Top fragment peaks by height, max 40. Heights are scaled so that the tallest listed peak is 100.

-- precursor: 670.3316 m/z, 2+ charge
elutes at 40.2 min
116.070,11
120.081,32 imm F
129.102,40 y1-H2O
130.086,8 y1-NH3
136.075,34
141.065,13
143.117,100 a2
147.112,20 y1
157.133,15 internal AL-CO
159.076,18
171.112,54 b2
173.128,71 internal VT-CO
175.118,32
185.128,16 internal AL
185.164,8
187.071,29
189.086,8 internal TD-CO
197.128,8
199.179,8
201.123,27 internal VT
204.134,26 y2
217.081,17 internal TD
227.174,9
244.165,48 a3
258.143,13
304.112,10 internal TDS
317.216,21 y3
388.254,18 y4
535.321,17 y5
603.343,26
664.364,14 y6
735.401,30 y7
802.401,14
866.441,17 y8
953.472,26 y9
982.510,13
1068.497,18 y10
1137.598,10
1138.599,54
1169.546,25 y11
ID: AVTDSMAEFALGK
Estimated confidence: near certain
Could also be: none
PTMs: none
Chemical formula: C58H94N14O20S
Theoretical neutral mass: 1338.6490 Da
Precursor mass error: -0.2 ppm
Intensity explained: 69%
Bonds covered: 11 of 12
Order not shown by the fragments: A1-V2

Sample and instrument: Sample conditions: organism: Homo sapiens; material: ancient dental calculus; protein fraction: insoluble (GuHCl). Proteins were subjected to digestion with trypsin.